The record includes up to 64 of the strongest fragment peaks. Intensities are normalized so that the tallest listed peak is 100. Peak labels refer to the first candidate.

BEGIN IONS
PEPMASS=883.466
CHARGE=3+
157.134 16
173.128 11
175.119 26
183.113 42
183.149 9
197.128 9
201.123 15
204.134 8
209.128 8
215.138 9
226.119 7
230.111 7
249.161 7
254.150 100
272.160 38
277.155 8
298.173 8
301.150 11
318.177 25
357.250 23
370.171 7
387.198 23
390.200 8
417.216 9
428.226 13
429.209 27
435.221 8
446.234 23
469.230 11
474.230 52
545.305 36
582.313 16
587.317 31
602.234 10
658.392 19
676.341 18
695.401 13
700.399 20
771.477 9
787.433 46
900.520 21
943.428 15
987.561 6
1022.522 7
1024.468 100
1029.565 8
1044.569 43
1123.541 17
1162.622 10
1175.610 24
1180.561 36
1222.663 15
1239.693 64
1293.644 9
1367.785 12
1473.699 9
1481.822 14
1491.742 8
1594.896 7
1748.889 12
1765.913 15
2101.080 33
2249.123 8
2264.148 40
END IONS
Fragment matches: a2 173.128, b2-H2O 183.113, b2 201.123, y2 204.134, internal-IY-CO 249.161, b3-H2O 254.150, b3 272.160, internal-IY 277.155, y3-NH3 301.150, y3 318.177, y4-H2O 428.226, y4-NH3 429.209, internal-SAIY 435.221, y4 446.234, internal-PIEE 469.230, y5 545.305, internal-PIEEI 582.313, b6-H2O 587.317, y6 658.392, internal-PIEEII 695.401, y7 771.477, y8 900.520, y18 2+ 1022.522, y9 1029.565, y11-NH3 1222.663, y11 1239.693, y12 1367.785, y13 1481.822, y14 1594.896, b16 1748.889, y19 2101.080, y20 2264.148
Ranked matches:
1) LSAIYGGTC(cam)MLNKPIEEIIVQNGK: firm
Modifications: carbamidomethylation on C9
Elemental formula: C116H194N30O36S2
Theoretical neutral mass: 2647.3713 Da
Bonds covered: 17 of 23
Protein match: Rab GDP dissociation inhibitor (A0A8C2QH65)
Protein positions: 241-264
Species: Cricetulus griseus
Neutral mass: 2647.376 Da

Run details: The sample was sourced from Cricetulus griseus. Sample conditions: strain: CHO cells; material: cells; extract: membrane fraction. For digestion, trypsin was used. Tandem mass spectra were obtained on Q Exactive HF. These are deconvoluted peaks, so an ion of higher charge, the precursor included, can appear at its 1+ m/z.